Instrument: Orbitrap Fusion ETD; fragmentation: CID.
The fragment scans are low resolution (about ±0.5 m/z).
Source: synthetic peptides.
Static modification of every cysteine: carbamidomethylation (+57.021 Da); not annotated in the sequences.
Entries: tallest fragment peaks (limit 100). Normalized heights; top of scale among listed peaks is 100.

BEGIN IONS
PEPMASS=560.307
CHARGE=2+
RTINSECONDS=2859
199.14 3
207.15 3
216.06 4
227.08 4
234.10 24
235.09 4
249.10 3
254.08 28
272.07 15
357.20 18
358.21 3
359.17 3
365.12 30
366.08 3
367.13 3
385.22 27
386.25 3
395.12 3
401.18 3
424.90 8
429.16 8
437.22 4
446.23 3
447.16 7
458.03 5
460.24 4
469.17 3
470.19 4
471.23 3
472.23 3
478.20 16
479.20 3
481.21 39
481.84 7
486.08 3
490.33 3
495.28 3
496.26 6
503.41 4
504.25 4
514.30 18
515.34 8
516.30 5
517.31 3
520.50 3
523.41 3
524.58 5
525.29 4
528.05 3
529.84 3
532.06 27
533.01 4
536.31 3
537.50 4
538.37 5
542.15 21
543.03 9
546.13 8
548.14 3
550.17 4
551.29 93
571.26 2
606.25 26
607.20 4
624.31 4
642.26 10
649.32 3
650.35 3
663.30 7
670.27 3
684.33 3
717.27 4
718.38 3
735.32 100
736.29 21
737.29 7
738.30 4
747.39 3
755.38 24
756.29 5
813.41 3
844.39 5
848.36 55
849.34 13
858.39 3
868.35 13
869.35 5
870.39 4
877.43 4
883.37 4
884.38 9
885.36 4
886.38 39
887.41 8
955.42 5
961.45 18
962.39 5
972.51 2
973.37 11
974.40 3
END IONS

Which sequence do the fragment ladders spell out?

The precursor has m/z 560.307 and charge 2+, which gives a neutral mass of 1118.599 Da.

y ladder, starting at 19.018 for water plus a proton, read from the C-terminus:
y2 234.10: +215.08 = perhaps K/Q + S, or N + T (order unknown)
y3 365.12: +131.02 = M
y4 478.20: +113.08 = L/I
y5 606.25: +128.05 = K/Q
y6 735.32: +129.07 = E
y7 848.36: +113.04 = L/I
y8 961.45: +113.09 = L/I
The whole peptide (MH+) lies 158.16 above the last y ion, matching perhaps A + S, or G + T (order unknown)

b series, N-terminal end first, starting from the mass of a proton (1.007):
b ion 272.07: +271.06 = perhaps D + R (order unknown)
b ion 385.22: +113.15 = L/I
b ion 514.30: +129.08 = E
b ion 642.26: +127.96 = K/Q
b ion 755.38: +113.12 = L/I
b ion 886.38: +131.00 = M
b ion 973.37: +86.99 = S
How far from the last b ion to MH+ minus water? 128.23 = K/Q

The steps fix {158.16}LLE(K/Q)LMS(K/Q), where a mass stands for residues that they leave open. Leu and Ile weigh the same, so both are written L.

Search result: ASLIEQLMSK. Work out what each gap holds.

158.16 Da is AS, whose residues add up to 158.069.
Total: 1118.601 Da calculated, 1118.599 Da from the precursor.

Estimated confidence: very high, 99%
Matched peaks:
m/z 234.10: y2 +SK
m/z 365.12: y3 +M
m/z 478.20: y4 +L
m/z 606.25: y5 +Q
m/z 735.32: y6 +E
m/z 848.36: y7 +I
m/z 961.45: y8 +L
m/z 481.21: y8^2
m/z 272.07: b3 +ASL
m/z 385.22: b4 +I
m/z 514.30: b5 +E
m/z 642.26: b6 +Q
m/z 755.38: b7 +L
m/z 886.38: b8 +M
m/z 973.37: b9 +S
m/z 216.06: y2-18
m/z 717.27: y6-18
m/z 254.08: b3-18
m/z 367.13: b4-18
m/z 496.26: b5-18
m/z 624.31: b6-18
m/z 868.35: b8-18
m/z 955.42: b9-18
m/z 357.20: a4
m/z 551.29: p-18^2
m/z 366.08: y3 13C
m/z 386.25: b4 13C
m/z 479.20: y4 13C
m/z 515.34: b5 13C
m/z 607.20: y5 13C
m/z 736.29: y6 13C
m/z 756.29: b7 13C
m/z 849.34: y7 13C
m/z 887.41: b8 13C
m/z 962.39: y8 13C
m/z 974.40: b9 13C